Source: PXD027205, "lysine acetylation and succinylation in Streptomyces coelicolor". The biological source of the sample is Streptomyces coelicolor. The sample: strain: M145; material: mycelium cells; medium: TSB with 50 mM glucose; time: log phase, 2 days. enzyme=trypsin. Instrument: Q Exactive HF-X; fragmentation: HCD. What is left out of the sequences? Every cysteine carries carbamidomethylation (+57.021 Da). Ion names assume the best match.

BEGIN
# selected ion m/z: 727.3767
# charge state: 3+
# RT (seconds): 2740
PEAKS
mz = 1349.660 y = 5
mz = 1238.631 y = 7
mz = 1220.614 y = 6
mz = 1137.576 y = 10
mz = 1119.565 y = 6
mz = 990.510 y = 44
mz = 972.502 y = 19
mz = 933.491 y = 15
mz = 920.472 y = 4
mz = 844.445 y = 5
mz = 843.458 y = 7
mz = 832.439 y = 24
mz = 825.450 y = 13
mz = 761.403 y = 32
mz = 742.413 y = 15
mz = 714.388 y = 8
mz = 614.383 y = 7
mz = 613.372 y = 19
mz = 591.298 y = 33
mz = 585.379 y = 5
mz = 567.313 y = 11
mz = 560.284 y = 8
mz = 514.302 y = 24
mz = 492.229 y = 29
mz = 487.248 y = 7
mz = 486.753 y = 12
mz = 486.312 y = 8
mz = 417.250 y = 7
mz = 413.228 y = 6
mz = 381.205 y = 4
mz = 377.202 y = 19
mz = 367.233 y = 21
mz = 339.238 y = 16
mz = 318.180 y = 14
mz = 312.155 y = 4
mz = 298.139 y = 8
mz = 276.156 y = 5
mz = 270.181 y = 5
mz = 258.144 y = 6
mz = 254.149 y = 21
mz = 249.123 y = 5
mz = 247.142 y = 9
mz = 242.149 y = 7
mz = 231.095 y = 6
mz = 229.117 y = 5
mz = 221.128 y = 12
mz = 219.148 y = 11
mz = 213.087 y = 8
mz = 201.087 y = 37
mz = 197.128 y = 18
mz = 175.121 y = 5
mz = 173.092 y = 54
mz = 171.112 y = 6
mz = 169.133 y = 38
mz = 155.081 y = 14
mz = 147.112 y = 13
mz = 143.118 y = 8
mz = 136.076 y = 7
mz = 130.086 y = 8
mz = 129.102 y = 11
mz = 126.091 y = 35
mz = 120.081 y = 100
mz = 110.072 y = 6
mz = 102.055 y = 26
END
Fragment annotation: y1 147.11, y2 276.16, y3 377.20, y4 492.23, y5 591.30, y6 761.40, y6(2+) 381.21, y7 832.44, y8 933.49, y9 990.51, y10 1137.58, y11 1238.63, b2 201.09, b3 298.14, b6 567.31, b7 714.39, y1-H2O 129.10, y1-NH3 130.09, y2-H2O 258.14, y9-H2O 972.50, y9-H2O(2+) 486.75, y9-NH3(2+) 487.25, y10-H2O 1119.57, y10-H2O(2+) 560.28, y11-H2O 1220.61, y12-H2O 1349.66, a2 173.09, int(PV-CO) 169.13, int(GL) 171.11, int(PV) 197.13, int(ET-H2O) 213.09, int(FV-CO) 219.15, int(TF-CO) 221.13, int(VE) 229.12, int(ET) 231.10, int(AK(ac)) 242.15, int(FV) 247.14, int(TF) 249.12, int(PVG) 254.15, int(K(ac)V) 270.18, int(GLF) 318.18, int(PVGL) 367.23, int(VGLF) 417.25, int(PVGLF) 514.30, int(PVGLFV) 613.37, E immonium 102.06, F immonium 120.08, K(ac)-NH3 immonium 126.09, K(ac) immonium 143.12
Plausible peptides:
  AEPVGLFVETFGTAK(ac)VDTEK (0.99)
PTMs: acetylation on K15
Formula: C99H154N22O33
Explained intensity: 87%
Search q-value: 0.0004
Source protein: S-adenosylmethionine synthase (metK, Q9L0Y3)
Residues whose order the peaks leave open: A1-E2, V4-L6, V8-E9